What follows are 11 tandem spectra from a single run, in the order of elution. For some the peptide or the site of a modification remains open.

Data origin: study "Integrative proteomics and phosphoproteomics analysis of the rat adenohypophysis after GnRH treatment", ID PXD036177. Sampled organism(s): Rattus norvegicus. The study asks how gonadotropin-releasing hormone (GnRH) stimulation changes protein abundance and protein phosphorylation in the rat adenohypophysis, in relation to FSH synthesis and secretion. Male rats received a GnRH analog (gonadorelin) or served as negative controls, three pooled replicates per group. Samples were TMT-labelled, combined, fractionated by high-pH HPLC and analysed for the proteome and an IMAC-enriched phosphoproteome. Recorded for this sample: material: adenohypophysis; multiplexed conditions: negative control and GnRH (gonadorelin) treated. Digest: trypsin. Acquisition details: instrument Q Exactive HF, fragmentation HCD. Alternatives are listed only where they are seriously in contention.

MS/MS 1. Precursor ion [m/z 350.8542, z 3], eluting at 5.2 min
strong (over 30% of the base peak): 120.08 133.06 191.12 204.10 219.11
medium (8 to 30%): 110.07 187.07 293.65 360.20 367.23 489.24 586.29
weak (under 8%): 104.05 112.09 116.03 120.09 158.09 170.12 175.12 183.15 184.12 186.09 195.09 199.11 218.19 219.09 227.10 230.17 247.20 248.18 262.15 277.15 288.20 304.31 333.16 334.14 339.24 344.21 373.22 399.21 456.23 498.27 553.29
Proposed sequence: (tmt)-HMPGHSR (prob. 0.90)
Precursor mass error: +1.5 ppm
Protein: Acyl-coenzyme A thioesterase MBLAC2 (Mblac2, D4A249)
Protein positions: 166-172
Observed mass: 1049.541 Da
Peptide ends: one end was not made by the enzyme
Matched peaks: 175.12: y1+; 262.15: y2+; 399.21: y3+; 456.23: y4+; 553.29: y5+; 277.15: y5++; 367.23: b1+; 184.12: b1++; 498.27: b2+; 158.09: y1-NH3+; 339.24: a1+; 104.05: imm M; 110.07: imm H; 112.09: imm R-NH3; 230.17: whole tag

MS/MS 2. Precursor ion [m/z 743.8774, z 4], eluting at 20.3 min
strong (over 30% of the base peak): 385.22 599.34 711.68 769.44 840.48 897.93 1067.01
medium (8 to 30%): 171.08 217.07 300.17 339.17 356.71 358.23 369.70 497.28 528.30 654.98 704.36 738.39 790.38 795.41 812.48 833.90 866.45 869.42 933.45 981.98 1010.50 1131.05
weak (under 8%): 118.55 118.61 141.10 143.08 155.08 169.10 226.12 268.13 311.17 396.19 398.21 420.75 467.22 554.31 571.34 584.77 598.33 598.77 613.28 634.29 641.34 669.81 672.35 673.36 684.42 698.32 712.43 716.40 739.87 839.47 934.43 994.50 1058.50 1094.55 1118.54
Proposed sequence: (tmt)-GAP(ox)GAIGAP(ox)GPAGASGDRGEAGAAGPSGPAGPR (prob. 0.70); alternatively other (prob. 0.30)
Observed mass: 2971.480 Da
Matched peaks: 497.28: y5+; 554.31: y6+; 641.34: y7+; 738.39: y8+; 369.70: y8++; 795.41: y9+; 398.21: y9++; 866.45: y10+; 994.50: y12+; 704.36: y16++; 790.38: y18++; 833.90: y19++; 869.42: y20++; 897.93: y21++; 933.45: y22++; 981.98: y23++; 654.98: y23+++; 1010.50: y24++; 1067.01: y25++; 711.68: y25+++; 1131.05: y27++; 358.23: b2+; 528.30: b4+; 599.34: b5+; 769.44: b7+; 840.48: b8+; 1058.50: y25-NH3++; 571.34: a5+; 812.48: a8+; 141.10: internal PA-CO; 143.08: internal AA; 155.08: internal GP; 169.10: internal PA; 171.08: internal P(ox)G; 226.12: internal GPA; 268.13: internal P(ox)GP; 339.17: internal AP(ox)GP; 396.19: internal P(ox)GPAG; 467.22: internal P(ox)GPAGA

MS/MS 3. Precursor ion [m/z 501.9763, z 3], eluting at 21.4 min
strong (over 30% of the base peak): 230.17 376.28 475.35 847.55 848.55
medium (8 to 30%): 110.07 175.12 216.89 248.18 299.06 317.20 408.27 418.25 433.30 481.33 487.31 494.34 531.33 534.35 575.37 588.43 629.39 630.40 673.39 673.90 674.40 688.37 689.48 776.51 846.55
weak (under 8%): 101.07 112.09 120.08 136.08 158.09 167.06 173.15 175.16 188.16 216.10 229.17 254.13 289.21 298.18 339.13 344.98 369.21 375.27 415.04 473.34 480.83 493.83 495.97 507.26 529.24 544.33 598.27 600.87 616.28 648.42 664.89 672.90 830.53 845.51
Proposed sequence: (tmt)-K(tmt)LDQSGLGAR selected as M+1 (prob. 0.55); alternatively other (prob. 0.45)
Observed mass: 1502.907 Da (M+1 peak)
Matched peaks: 175.12: y1+; 688.37: y7+; 408.27: b3++; 544.33: b6++; 600.87: b7++; 629.39: b8++; 664.89: b9++; 158.09: y1-NH3+; 495.97: prec-NH3+++; 101.07: imm Q; 112.09: imm R-NH3; 230.17: whole tag

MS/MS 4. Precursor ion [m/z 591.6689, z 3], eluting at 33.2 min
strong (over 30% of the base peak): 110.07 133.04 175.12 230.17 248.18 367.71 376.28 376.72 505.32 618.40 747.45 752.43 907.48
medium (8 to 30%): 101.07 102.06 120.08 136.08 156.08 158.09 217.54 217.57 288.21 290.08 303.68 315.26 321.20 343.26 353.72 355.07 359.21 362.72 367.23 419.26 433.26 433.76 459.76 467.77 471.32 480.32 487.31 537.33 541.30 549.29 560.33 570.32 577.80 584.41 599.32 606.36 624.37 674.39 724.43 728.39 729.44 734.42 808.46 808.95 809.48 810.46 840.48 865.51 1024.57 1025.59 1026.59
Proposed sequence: (tmt)-HLGSQLC(cam)ELEK(tmt) selected as M+1 (prob. 0.99)
Protein: Vacuolar protein sorting-associated protein 54 (Vps54, Q9JMK8)
Protein positions: 326-336
Observed mass: 1771.985 Da (M+1 peak)
Matched peaks: 376.28: y1+; 505.32: y2+; 618.40: y3+; 747.45: y4+; 907.48: y5+; 367.23: b1+; 480.32: b2+; 537.33: b3+; 624.37: b4+; 752.43: b5+; 376.72: b5++; 865.51: b6+; 433.26: b6++; 577.80: b8++; 487.31: y2-H2O+; 729.44: y4-H2O+; 606.36: b4-H2O+; 303.68: b4-H2O++; 734.42: b5-H2O+; 367.71: b5-H2O++; 724.43: a5+; 290.08: internal C(cam)E; 101.07: imm Q; 102.06: imm E; 110.07: imm H; 133.04: imm C(cam); 230.17: whole tag

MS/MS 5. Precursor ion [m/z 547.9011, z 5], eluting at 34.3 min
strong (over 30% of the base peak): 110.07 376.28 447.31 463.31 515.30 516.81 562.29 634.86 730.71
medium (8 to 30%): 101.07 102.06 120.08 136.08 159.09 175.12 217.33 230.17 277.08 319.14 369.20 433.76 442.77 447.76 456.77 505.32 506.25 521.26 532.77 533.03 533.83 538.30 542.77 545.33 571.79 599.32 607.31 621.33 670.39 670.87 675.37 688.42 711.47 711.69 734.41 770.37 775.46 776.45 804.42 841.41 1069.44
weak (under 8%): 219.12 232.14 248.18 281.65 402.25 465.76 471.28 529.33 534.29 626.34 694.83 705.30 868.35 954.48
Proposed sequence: (tmt)-RVPVVTQGSDAQALTQDDGVAK(tmt) with a sodium ion in place of a proton (+21.982 Da); the site is not settled (prob. 0.40); alternatively other (prob. 0.60)
Observed mass: 2734.469 Da
Matched peaks: 376.28: y1+; 447.31: y2+; 542.77: y8++; 599.32: y9++; 505.32: b7++; 533.83: b8++; 634.86: b10++; 670.39: b11++; 734.41: b12++; 101.07: imm Q; 230.17: whole tag

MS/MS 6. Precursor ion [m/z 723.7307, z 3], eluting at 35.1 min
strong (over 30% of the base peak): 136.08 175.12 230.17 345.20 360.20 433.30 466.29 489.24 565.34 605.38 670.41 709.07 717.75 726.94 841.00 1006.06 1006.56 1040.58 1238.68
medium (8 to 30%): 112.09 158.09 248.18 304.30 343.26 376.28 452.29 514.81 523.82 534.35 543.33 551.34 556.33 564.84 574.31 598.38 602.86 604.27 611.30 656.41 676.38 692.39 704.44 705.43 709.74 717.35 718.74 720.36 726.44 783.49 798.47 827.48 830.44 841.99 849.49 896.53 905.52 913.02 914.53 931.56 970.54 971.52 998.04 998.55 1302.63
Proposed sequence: (tmt)-LPSAQTSNGTDYVATGK(tmt) selected as M+1 (prob. 0.90); alternatively (tmt)-LPSAQTSN(deam)GTDYVATGK(tmt) (prob. 0.05)
The 1 Da shift has two readings: isotope or deamidation.
Protein: Proline-rich coiled-coil 2C (Prrc2c, A0ABK0LXS5)
Protein positions: 1924-1940
Observed mass: 2168.170 Da (M+1 peak)
Matched peaks for the leading candidate: 376.28: y1+; 433.30: y2+; 534.35: y3+; 605.38: y4+; 704.44: y5+; 343.26: b1+; 598.38: b4+; 726.44: b5+; 827.48: b6+; 914.53: b7+; 849.49: y6-H2O+; 136.08: imm Y; 230.17: whole tag

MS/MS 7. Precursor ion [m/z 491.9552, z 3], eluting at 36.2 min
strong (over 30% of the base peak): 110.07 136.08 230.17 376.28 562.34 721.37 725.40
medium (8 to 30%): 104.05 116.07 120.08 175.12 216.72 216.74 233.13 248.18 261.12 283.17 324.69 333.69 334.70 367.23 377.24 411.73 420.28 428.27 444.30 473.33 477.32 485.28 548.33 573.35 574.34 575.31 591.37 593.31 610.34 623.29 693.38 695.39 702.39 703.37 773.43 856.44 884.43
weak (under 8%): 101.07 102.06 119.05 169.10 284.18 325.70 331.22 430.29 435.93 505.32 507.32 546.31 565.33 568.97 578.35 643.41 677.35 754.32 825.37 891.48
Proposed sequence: (tmt)-TLHSC(cam)LELLR selected as M+3 (prob. 0.30); alternatively other (prob. 0.70)
Observed mass: 1472.844 Da (M+3 peak)
Matched peaks: 175.12: y1+; 643.41: y5+; 331.22: b1+; 444.30: b2+; 334.70: b4++; 325.70: b4-H2O++; 102.06: imm E; 110.07: imm H; 230.17: whole tag

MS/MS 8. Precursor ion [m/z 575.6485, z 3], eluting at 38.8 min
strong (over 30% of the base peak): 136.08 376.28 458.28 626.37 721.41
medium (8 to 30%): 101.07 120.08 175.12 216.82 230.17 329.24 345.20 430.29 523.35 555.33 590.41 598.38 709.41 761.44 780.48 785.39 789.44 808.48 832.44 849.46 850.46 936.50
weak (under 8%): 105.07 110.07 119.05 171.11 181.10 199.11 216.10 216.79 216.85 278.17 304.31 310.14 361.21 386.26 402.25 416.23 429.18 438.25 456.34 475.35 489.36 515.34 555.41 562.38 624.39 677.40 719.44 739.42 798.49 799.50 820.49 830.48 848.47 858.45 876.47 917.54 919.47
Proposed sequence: (tmt)-DIPAYSQD(-h2o)TFK(tmt) (prob. 0.80); alternatively other (prob. 0.20)
Observed mass: 1723.924 Da
Matched peaks: 376.28: y1+; 523.35: y2+; 624.39: y3+; 721.41: y4+; 361.21: y4++; 849.46: y5+; 936.50: y6+; 345.20: b1+; 458.28: b2+; 555.33: b3+; 626.37: b4+; 789.44: b5+; 876.47: b6+; 832.44: y5-NH3+; 416.23: y5-H2O++; 919.47: y6-NH3+; 858.45: b6-H2O+; 430.29: a2+; 598.38: a4+; 761.44: a5+; 216.10: internal SQ; 101.07: imm Q; 120.08: imm F; 136.08: imm Y; 230.17: whole tag

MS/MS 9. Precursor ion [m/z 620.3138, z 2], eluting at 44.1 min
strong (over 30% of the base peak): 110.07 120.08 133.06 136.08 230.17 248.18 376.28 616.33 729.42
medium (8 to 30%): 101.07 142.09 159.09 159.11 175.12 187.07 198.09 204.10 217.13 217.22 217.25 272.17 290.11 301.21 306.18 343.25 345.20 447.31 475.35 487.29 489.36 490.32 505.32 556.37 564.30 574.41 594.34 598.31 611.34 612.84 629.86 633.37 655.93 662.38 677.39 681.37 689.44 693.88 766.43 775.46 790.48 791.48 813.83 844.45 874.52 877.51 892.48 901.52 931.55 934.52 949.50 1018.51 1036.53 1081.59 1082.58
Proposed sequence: (tmt)-AWELYGSAN (prob. 0.99)
Precursor mass error: -0.3 ppm
Protein: Glutathione synthetase (Gss, P46413)
Protein positions: 195-203
Observed mass: 1238.613 Da
Peptide ends: one end was not made by the enzyme
Matched peaks: 133.06: y1+; 204.10: y2+; 301.21: b1+; 487.29: b2+; 616.33: b3+; 729.42: b4+; 892.48: b5+; 949.50: b6+; 1036.53: b7+; 187.07: y2-NH3+; 136.08: imm Y; 159.09: imm W; 230.17: whole tag

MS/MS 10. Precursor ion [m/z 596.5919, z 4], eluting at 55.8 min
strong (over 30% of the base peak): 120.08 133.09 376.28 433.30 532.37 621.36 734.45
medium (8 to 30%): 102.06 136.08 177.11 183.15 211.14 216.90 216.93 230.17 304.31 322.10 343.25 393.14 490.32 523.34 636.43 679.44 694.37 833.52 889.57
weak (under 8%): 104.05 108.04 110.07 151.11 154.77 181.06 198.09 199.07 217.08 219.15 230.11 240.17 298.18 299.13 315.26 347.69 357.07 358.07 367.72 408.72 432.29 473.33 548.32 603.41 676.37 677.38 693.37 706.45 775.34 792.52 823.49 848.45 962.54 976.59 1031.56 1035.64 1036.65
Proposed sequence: (tmt)-IFMIVESETQSPLFVGK(tmt) (prob. 0.99)
Precursor mass error: +4.6 ppm
Protein: Alpha-1-antiproteinase (Serpina1, P17475)
Protein positions: 389-405
Observed mass: 2382.338 Da
Peptide ends: one end was not made by the enzyme
Matched peaks: 376.28: y1+; 433.30: y2+; 532.37: y3+; 679.44: y4+; 792.52: y5+; 889.57: y6+; 976.59: y7+; 343.25: b1+; 490.32: b2+; 621.36: b3+; 734.45: b4+; 833.52: b5+; 1031.56: b7-H2O+; 315.26: a1+; 706.45: a4+; 183.15: internal PL-CO; 199.07: internal ES-H2O; 211.14: internal PL; 217.08: internal ES; 230.11: internal TQ; 298.18: internal SPL; 102.06: imm E; 104.05: imm M; 120.08: imm F; 230.17: whole tag

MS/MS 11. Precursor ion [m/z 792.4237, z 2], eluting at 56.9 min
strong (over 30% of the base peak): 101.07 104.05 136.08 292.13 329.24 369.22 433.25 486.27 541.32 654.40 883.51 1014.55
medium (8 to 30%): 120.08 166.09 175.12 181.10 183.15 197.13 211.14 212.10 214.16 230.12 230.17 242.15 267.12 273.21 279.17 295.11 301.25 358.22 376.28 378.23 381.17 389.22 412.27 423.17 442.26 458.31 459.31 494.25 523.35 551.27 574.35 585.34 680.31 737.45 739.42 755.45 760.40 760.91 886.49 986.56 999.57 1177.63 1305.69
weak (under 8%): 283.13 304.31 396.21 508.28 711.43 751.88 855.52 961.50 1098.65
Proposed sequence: (tmt)-VPDLTQMYQLF (prob. 0.99)
Precursor mass error: +3.8 ppm
Protein: Cullin-4A (Cul4a, B2RYJ3)
Protein positions: 316-326
Observed mass: 1582.833 Da
Peptide ends: one end was not made by the enzyme
Matched peaks: 166.09: y1+; 279.17: y2+; 329.24: b1+; 541.32: b3+; 654.40: b4+; 755.45: b5+; 883.51: b6+; 1014.55: b7+; 389.22: y3-H2O+; 737.45: b5-H2O+; 301.25: a1+; 855.52: a6+; 986.56: a7+; 212.10: internal TQ-H2O; 214.16: internal QL-CO; 230.12: internal TQ; 242.15: internal QL; 292.13: internal YQ; 423.17: internal QMY; 101.07: imm Q; 104.05: imm M; 120.08: imm F; 136.08: imm Y; 230.17: whole tag